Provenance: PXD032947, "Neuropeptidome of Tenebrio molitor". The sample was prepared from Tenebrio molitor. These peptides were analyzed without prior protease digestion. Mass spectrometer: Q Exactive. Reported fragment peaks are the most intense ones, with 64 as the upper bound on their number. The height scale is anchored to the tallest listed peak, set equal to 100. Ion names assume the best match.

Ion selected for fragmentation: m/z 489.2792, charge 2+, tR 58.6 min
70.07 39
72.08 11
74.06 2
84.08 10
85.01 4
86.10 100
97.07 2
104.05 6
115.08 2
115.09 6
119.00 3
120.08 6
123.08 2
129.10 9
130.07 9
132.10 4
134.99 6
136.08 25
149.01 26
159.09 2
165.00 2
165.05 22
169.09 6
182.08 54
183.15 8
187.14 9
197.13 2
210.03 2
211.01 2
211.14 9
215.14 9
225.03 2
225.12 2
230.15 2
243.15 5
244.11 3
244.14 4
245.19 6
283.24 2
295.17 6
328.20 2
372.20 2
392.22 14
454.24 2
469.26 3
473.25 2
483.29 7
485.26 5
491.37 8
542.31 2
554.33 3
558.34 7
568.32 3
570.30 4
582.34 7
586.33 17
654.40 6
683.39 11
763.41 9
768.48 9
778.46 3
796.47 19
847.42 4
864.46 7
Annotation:
- 86.10: immonium L/I
- 182.08: y1
- 70.07: immonium P
- 136.08: immonium Y
- 796.47: b7
- 586.33: b5
- 392.22: y3
- 683.39: b6
- 84.08: immonium K-NH3
- 211.14: int. PL
- 768.48: a7
- 215.14: b2
- 763.41: y6
- 187.14: a2
- 183.15: int. PL-CO
- 558.34: a5
- 864.46: y7
- 295.17: y2
- 778.46: b7-H2O
- 568.32: b5-H2O
- 469.26: int. KGWP
- 244.11: int. GW
- 473.25: int. TKGW
- 74.06: immonium T
- 197.13: b2-H2O
- 159.09: immonium W
- 372.20: int. KGW
- 454.24: int. GWPL
- 230.15: int. TK
What it could be:
1. LTKGWPLY (confidence 99%)
Formula: C49H72N10O11; Monoisotopic mass: 976.5382 Da; Precursor mass error: +5.8 ppm; Share of listed intensity explained: 66%; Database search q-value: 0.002; Order not shown by the fragments: K3-W5